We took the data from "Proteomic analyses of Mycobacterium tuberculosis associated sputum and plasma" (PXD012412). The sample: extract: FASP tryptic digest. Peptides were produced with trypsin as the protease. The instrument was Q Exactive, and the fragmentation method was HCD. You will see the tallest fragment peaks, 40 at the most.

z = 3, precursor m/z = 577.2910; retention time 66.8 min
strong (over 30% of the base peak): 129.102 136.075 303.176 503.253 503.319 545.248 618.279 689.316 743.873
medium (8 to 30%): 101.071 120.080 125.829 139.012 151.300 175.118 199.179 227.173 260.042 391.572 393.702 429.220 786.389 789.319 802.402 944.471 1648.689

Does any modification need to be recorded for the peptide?
None to report.

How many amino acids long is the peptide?
It contains 16 residues.

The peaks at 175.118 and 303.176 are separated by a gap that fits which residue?
The distance between the peaks is 128.058, which fits the residue mass of glutamine (Q), 128.059.

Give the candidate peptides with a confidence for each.
KQCANLQAAIADAEQR
P(correct): 0.99

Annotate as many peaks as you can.
y1 (175.118) | y2 (303.176) | y4 (503.253) | y5 (618.279) | y6 (689.316) | y7 (802.402) | y9 (944.471) | b5 (545.248) | b7 (786.389) | b7(2+) (393.702) | b8(2+) (429.220) | b2-H2O(2+) (120.080) | Q immonium (101.071)

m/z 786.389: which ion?
The ion at m/z 786.389 is b7, corresponding to the first 7 residues (KQCANLQ), charge 1+.